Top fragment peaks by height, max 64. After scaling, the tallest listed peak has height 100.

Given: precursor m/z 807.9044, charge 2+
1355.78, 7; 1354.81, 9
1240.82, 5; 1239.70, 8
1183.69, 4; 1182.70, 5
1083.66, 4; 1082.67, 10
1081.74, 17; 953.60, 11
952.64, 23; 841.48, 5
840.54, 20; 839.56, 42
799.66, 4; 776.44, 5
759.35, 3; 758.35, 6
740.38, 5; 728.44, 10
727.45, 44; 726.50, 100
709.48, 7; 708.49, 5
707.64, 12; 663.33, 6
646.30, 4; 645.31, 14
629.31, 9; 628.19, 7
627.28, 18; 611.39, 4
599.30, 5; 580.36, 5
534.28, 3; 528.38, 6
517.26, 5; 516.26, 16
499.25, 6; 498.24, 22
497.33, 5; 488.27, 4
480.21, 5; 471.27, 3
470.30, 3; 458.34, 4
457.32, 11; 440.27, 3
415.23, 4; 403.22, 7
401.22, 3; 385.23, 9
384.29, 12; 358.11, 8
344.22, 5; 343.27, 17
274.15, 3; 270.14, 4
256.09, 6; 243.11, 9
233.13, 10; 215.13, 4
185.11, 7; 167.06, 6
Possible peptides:
1. EMDGTEIIPTANPVK (confidence 0.99)
Modifications: none | Molecular formula: C69H115N17O25S | Error: -1.7 ppm | Share of listed intensity explained: 68%
Marked peaks: 726.50 = y7; 727.45 = y7 M+1; 839.56 = y8; 952.64 = y9; 840.54 = y8 M+1; 343.27 = y3; 1081.74 = y10; 516.26 = b5-H2O; 645.31 = b6-H2O; 953.60 = y9 M+1; 457.32 = y4; 1082.67 = y10 M+1; 233.13 = a2; 629.31 = y6; 243.11 = b2-H2O; 1354.81 = y13; 1239.70 = y12; 358.11 = b3-H2O; 1355.78 = y13 M+1; 709.48 = y7-NH3; 758.35 = b7-H2O; 663.33 = b6; 528.38 = y5; 776.44 = b7; 517.26 = b5-H2O M+1; 1240.82 = y12 M+1; 1182.70 = y11; 458.34 = y4 M+1; 1183.69 = y11 M+1; 415.23 = b4-H2O; 440.27 = y4-NH3; 534.28 = b5

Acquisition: Conditions of this sample: organism: enrichment culture (Acetobacterium wieringae and Comamonas sp.); material: cells; medium: H2/bicarbonate minimal medium; treatment: no isoprene; time: 10 days. Digestion of the proteins employed trypsin. Data were collected with HCD fragmentation on Orbitrap Fusion Lumos. Low-resolution MS/MS; allow 0.5 m/z on fragment masses.